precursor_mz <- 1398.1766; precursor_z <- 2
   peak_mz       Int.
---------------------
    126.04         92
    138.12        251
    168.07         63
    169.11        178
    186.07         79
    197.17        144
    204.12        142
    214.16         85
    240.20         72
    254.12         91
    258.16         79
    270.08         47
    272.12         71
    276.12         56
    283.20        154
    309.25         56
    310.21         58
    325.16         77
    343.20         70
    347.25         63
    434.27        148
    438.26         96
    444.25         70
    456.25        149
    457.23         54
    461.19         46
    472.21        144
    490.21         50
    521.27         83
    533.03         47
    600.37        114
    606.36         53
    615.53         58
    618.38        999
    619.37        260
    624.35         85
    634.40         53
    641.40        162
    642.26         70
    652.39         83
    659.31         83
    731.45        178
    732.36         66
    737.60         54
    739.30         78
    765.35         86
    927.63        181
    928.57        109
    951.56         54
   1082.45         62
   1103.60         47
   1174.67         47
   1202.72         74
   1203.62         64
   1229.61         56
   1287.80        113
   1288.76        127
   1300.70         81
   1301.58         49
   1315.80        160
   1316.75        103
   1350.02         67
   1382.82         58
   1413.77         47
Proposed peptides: {"RGS[Phospho]GSVDETLFALPAASEPVIPSSAEK": 0.85, "RGSGS[Phospho]VDETLFALPAASEPVIPSSAEK": 0.10}
Localization is not certain.
Modified residues: phosphorylation on S3
Chemical formula: C118H192N31O45P
Theoretical neutral mass: 2794.3426 Da
Mass error: -1.4 ppm
Intensity explained: 62%
Bonds covered: 15 of 26
Species: Mus musculus
Precursor neutral mass: 2794.339 Da
Assigned peaks for the leading candidate: {"a2": 186.07, "b2-NH3": 197.17, "b2": 214.16, "y2-H2O": 258.16, "y2": 276.12, "b3-H3PO4": 283.20, "y3": 347.25, "y4": 434.27, "b4": 438.26, "y5": 521.27, "y6-H2O": 600.37, "b6-H2O": 606.36, "y6": 618.38, "y6 isotope": 619.37, "b6": 624.35, "y13-H2O++": 634.40, "b7-H3PO4": 641.40, "b7-H3PO4 isotope": 642.26, "y7": 731.45, "y7 isotope": 732.36, "b7": 739.30, "y9": 927.63, "y9 isotope": 928.57, "b9-H2O": 951.56, "b10": 1082.45, "b12-H3PO4": 1202.72, "b12-H3PO4 isotope": 1203.62, "b11": 1229.61, "b12": 1300.70, "b12 isotope": 1301.58, "b13-H3PO4": 1315.80, "b13-H3PO4 isotope": 1316.75, "y14": 1382.82, "b13": 1413.77}

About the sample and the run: The sample analysed here came from Mus musculus. MS/MS acquired on Orbitrap Fusion Lumos. Fragments were measured at unit resolution, so match them within 0.5 m/z.